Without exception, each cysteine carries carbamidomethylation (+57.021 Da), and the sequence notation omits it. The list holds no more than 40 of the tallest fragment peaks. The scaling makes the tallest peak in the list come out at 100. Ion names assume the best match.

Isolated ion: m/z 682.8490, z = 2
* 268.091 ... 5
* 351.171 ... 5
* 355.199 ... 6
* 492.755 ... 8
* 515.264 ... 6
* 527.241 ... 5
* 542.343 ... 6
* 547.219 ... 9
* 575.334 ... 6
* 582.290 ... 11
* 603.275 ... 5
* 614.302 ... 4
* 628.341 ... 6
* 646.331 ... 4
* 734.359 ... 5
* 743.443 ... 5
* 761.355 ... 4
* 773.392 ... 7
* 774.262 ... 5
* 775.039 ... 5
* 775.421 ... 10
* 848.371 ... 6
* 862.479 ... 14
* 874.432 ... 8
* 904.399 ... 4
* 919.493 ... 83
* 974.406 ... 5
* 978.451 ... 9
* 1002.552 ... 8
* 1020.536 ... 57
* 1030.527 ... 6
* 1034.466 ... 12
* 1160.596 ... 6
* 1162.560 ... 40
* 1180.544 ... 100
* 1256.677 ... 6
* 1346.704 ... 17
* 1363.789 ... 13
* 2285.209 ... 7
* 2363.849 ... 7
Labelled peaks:
| m/z | ion |
|---|---|
| 775.421 | y6 |
| 862.479 | y7 |
| 919.493 | y8 |
| 974.406 | b9-H2O |
| 1020.536 | y9 |
| 1162.560 | y10-H2O |
| 1180.544 | y10 |
Peptide call: ALCTGSWDTLLK
Confidence: strong, 90%
Other possibilities: none
PTMs: only the fixed ones | Monoisotopic mass: 1363.6806 Da | Mass error: +2.1 ppm | Matched intensity: 58% | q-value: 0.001 | Cleavage: one end was not made by the enzyme

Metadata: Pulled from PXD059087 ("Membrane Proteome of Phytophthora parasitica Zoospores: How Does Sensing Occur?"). The sample derives from Phytophthora nicotianae. The sample: material: zoospore flagella membrane fraction; time: zoospore stage; medium: V8 liquid medium, then 2% water agar for 7 days, zoospores released in water; extract: membrane-enriched (Mem-PER), SDS-PAGE gel band in-gel tryptic digest. Proteins were digested with trypsin. Measurements were performed with timsTOF Pro as the instrument.